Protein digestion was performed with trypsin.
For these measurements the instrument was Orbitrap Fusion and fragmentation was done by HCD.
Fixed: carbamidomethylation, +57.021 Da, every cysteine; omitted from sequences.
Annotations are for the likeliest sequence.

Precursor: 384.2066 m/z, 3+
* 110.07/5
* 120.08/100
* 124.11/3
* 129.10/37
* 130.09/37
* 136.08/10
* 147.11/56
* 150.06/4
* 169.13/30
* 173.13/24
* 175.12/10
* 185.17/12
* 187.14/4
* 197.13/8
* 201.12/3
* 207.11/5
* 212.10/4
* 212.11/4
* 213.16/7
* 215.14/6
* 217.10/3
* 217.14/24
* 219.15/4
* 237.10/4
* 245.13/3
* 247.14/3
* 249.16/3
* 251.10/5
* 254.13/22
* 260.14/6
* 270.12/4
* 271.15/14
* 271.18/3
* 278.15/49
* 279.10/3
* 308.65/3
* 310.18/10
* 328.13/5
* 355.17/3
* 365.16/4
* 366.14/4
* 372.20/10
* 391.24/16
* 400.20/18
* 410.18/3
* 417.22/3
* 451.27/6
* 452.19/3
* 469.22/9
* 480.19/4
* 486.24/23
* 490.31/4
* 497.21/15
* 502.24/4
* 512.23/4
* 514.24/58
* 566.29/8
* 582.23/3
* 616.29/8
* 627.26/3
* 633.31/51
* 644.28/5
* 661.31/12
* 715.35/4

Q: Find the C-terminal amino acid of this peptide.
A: It is lysine (K).

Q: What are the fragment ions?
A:
- 120.08: F immonium
- 514.24: b4
- 147.11: y1
- 633.31: a5
- 278.15: y2
- 129.10: y1-H2O
- 130.09: y1-NH3
- 217.14: int IM-CO
- 486.24: a4
- 254.13: b2-NH3
- 400.20: b3
- 391.24: y3
- 497.21: b4-NH3
- 271.15: b2
- 661.31: b5
- 185.17: int VI-CO
- 372.20: a3
- 213.16: int VI
- 260.14: y2-H2O
- 644.28: b5-NH3
- 490.31: y4
- 219.15: int FV-CO
- 245.13: int IM
- 247.14: int FV

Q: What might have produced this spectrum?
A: NRENFVIMK
Estimated probability: 99%
Not ruled out: nothing close

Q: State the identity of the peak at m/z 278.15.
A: m/z 278.15, ion y2, the last 2 residues (MK), charge 1+.

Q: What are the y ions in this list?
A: y1, y2, y3 and y4.

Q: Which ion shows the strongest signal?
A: m/z 120.08 is identified as F immonium, representing the immonium ion of phenylalanine.